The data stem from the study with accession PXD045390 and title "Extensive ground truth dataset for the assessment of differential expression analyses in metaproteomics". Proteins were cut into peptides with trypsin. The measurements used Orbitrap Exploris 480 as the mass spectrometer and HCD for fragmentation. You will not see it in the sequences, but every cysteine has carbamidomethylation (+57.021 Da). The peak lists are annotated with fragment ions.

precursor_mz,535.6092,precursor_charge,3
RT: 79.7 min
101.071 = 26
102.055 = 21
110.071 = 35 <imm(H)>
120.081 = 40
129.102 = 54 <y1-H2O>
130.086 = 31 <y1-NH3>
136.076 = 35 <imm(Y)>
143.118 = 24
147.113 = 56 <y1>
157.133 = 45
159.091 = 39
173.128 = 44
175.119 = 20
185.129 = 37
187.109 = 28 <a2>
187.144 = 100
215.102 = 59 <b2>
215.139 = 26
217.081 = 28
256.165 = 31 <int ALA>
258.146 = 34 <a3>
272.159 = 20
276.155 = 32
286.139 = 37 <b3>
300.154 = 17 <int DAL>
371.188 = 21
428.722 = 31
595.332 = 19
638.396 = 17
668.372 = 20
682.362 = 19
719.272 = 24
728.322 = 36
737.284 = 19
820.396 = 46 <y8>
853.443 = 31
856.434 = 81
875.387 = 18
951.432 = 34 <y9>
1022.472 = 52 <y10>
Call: VDALAIAMGTSHGAYK
Confidence: 90%
Modified residues: none
Theoretical neutral mass: 1603.8028 Da
Precursor mass error: +1.8 ppm
Share of listed intensity explained: 40%
Backbone bonds with an ion: 6 of 15
Measured neutral mass: 1603.806 Da
Order not shown by the fragments: V1-D2, L4-I6, G9-Y15